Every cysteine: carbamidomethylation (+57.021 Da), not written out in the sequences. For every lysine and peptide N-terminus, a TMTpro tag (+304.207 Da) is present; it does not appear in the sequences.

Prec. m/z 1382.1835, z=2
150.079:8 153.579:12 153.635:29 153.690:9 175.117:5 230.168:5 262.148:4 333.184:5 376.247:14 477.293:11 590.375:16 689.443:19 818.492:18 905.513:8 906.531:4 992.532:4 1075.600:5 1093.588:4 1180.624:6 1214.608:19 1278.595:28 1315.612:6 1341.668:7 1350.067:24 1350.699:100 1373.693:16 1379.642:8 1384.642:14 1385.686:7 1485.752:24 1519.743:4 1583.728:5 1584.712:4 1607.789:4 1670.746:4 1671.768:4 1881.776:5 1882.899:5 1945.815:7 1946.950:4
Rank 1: ATLVESSTSGFTPGGGGSSVSM(+15.99)IASR, firm, 99%
Modified residues: oxidation on M22 | Monoisotopic mass: 2762.3717 Da | Matched intensity: 37%
Assignments: 175.117 = y1, 262.148 = y2, 333.184 = y3, 1278.595 = y14, 1379.642 = y15, 1583.728 = y17, 1670.746 = y18, 376.247 = b1, 477.293 = b2, 590.375 = b3, 689.443 = b4, 818.492 = b5, 905.513 = b6, 1093.588 = b8, 1180.624 = b9, 1485.752 = b12

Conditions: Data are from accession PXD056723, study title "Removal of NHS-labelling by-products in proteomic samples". Species listed for the study: Homo sapiens and Bos taurus. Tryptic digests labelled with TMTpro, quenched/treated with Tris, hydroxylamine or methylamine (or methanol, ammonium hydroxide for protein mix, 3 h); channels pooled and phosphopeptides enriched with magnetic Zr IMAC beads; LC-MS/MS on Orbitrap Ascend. Experimental condition: strain: Expi293; material: cell line tryptic peptides; treatment: Tris quench. Protease: trypsin. The instrument in this experiment was Orbitrap Ascend; ions were fragmented by HCD.